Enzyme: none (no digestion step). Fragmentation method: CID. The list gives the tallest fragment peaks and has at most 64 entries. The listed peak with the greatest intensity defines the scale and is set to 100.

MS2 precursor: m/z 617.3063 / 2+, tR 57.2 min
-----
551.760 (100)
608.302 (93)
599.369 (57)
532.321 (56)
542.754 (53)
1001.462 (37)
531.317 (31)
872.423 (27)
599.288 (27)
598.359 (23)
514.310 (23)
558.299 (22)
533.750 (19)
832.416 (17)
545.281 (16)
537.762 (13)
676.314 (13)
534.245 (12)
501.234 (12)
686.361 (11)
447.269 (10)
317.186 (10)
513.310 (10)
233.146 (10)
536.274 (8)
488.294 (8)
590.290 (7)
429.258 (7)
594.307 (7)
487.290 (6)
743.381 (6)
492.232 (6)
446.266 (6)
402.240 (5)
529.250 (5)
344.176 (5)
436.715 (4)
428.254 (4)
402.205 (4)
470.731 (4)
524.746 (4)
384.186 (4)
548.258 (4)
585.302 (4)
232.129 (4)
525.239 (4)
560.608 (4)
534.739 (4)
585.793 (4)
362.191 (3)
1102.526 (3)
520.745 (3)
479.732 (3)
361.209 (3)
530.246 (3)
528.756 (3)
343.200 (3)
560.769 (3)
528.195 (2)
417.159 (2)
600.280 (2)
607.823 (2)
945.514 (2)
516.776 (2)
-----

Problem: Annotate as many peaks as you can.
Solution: 233.15 (y2 +TL) | 362.19 (y3 +E) | 548.26 (y5 +GE) | 676.31 (y6 +Q) | 832.42 (y7 +R) | 945.51 (y8 +L) | 545.28 (y10(2+) +SG) | 402.21 (b5) | 558.30 (b6 +R) | 686.36 (b7 +Q) | 743.38 (b8 +G) | 872.42 (b9 +E) | 436.72 (b9(2+)) | 1001.46 (b10 +E) | 501.23 (b10(2+)) | 1102.53 (b11 +T) | 551.76 (b11(2+)) | 344.18 (y3-H2O) | 530.25 (y5-H2O) | 536.27 (y10-H2O(2+)) | 384.19 (b5-H2O) | 492.23 (b10-H2O(2+)) | 542.75 (b11-H2O(2+)) | 608.30 (p-H2O(2+)) | 417.16 (int GEET)

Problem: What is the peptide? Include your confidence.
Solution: GSSGLRQGEETL
Certainty: 0.99

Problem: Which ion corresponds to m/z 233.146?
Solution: The peak at m/z 233.146 belongs to y2, i.e. the last 2 residues (TL), charge 1+.